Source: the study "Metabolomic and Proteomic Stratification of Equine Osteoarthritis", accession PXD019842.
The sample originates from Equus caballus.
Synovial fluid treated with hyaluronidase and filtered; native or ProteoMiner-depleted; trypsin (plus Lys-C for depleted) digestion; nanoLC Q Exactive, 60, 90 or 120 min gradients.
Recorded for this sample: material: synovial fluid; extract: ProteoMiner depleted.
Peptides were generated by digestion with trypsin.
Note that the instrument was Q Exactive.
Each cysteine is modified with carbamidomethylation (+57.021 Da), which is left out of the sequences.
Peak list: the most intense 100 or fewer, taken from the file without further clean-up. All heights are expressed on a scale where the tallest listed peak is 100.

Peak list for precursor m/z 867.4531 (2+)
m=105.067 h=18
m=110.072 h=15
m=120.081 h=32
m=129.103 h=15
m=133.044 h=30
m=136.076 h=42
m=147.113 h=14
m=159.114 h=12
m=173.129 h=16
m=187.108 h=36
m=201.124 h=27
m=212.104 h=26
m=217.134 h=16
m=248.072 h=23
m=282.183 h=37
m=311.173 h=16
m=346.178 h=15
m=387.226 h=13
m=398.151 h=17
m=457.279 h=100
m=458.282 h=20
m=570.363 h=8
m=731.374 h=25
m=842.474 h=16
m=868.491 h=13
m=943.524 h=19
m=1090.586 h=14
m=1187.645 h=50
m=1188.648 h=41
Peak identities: y1 (147.113), y4 (457.279), y5 (570.363), y8 (842.474), y9 (943.524), y10 (1090.586), y11 (1187.645), b2 (187.108), b4 (387.226), y1-H2O (129.103), b3-H2O (282.183), a2 (159.114), SI-CO internal (173.129), SI internal (201.124), PN internal (212.104), SC internal (248.072), PNV internal (311.173), PFT internal (346.178), imm F (120.081), imm C(cam) (133.044), y4+i (458.282), y11+i (1188.648)
ID: VSISCPFTSANLPNVK (99%)
Mods: only the fixed ones
Elemental formula: C76H124N20O24S
Calculated monoisotopic mass: 1732.8818 Da
Explained intensity: 80%
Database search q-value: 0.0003
Protein match: Polymeric immunoglobulin receptor (PIGR, A0A9L0T780)
Location: 248-263
Protein's organism: Equus caballus
Residues the ladder does not order: V1-S2, I3-S4, S9-N11, P13-V15